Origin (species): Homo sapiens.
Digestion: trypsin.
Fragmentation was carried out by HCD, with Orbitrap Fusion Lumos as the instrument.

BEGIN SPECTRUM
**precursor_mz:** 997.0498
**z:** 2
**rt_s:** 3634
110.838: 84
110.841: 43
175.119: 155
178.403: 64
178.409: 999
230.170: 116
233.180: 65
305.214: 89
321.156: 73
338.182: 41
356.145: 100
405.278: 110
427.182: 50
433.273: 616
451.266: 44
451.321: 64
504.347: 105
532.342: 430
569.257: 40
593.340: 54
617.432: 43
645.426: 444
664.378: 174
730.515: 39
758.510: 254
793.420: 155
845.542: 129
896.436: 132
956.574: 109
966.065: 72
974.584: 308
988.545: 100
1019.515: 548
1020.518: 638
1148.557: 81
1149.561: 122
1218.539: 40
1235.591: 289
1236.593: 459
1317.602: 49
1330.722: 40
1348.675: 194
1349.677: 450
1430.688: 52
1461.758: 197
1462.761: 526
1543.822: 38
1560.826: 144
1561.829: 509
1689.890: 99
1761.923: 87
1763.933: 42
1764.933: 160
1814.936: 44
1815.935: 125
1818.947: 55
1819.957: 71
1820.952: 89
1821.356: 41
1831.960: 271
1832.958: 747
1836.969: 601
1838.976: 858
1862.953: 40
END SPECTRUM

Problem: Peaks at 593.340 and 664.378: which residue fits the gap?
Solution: A residue mass of 71.037, that of alanine (A), matches the observed gap of 71.038.

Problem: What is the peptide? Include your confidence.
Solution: (tmtpro)-QVLLSEPEEAAALYR (99%)

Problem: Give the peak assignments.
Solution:
mz,ion
175.119,y1
305.214,whole tag
321.156,y2-NH3
338.182,y2
356.145,EPE internal
405.278,a1
427.182,PEEA internal
433.273,b1
451.266,y3
504.347,a2
532.342,b2
569.257,PEEAAA internal
593.340,y5
617.432,a3
645.426,b3
664.378,y6
730.515,a4
758.510,b4
793.420,y7
845.542,b5
956.574,b6-H2O
974.584,b6
988.545,precursor-NH3(2+)
1019.515,y9
1020.518,y9+i
1148.557,y10
1235.591,y11
1348.675,y12
1461.758,y13
1560.826,y14

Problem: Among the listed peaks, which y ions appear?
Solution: y1, y2, y3, y5, y6, y7, y9, y10, y11, y12, y13 and y14.